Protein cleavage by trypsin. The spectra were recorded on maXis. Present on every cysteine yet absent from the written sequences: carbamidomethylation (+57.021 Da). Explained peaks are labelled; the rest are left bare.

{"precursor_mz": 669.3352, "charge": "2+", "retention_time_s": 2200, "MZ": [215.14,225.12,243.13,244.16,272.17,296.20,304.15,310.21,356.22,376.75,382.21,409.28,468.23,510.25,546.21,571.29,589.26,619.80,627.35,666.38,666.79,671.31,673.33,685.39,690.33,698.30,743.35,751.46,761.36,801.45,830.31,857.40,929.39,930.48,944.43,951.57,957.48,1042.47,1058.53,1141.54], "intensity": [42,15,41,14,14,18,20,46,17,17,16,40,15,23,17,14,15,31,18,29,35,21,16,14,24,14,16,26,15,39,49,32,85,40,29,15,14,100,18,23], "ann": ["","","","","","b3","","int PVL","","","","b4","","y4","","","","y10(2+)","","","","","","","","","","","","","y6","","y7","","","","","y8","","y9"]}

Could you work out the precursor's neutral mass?
That works out to 1336.656 Da: (m/z − 1.00728) × 2.

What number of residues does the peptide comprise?
Number of residues: 11.

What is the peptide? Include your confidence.
VPVLVCCEAYK
Chance of being right: 99%

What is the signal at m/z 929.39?
mz=929.39; ion=y7; description=the last 7 residues (VCCEAYK), charge 1+